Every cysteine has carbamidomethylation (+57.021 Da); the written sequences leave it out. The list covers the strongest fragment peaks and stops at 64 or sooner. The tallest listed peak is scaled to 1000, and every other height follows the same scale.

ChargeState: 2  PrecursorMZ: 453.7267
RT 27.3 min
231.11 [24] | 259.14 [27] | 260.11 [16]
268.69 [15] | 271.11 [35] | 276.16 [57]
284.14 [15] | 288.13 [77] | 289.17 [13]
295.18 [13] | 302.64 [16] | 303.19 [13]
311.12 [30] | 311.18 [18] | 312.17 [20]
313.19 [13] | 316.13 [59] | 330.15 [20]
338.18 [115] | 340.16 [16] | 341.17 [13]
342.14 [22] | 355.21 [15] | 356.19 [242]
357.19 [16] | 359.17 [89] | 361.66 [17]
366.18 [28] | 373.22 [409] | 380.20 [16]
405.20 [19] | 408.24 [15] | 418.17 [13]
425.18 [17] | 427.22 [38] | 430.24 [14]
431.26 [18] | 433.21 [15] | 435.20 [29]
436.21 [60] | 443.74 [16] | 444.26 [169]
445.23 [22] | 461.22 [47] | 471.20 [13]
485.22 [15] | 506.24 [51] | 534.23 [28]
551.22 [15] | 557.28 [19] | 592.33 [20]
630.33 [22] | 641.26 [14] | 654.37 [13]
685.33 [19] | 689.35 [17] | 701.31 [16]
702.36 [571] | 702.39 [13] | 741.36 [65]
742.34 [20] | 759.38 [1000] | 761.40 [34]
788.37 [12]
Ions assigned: y2 +TR at 276.16, y3 +P at 373.22, y4 +A at 444.26, y6 +E[-18.0106]F at 702.36, y7 +G at 759.38, y7++ at 380.20, b3 +FGE[-18.0106] at 316.13, b5 +FA at 534.23, y2-NH3 at 259.14, y3-H2O at 355.21, y3-NH3 at 356.19, y4-NH3 at 427.22, y6-NH3 at 685.33, y7-H2O at 741.36, a3 at 288.13, a5 at 506.24
ID: FGE[-18.0106]FAPTR
Confidence: 90%
Precursor error: -0.8 ppm
Explained intensity: 72%
Bonds covered: 6 of 7
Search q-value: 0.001
Taxon: Caulobacter vibrioides
Measured neutral mass: 905.439 Da
Stretches of unproven order: T7-R8

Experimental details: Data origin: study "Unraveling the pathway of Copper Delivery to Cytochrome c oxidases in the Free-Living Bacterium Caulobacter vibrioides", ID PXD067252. This one is from Caulobacter vibrioides NA1000. The digest was prepared with trypsin. The instrument used was timsTOF Pro.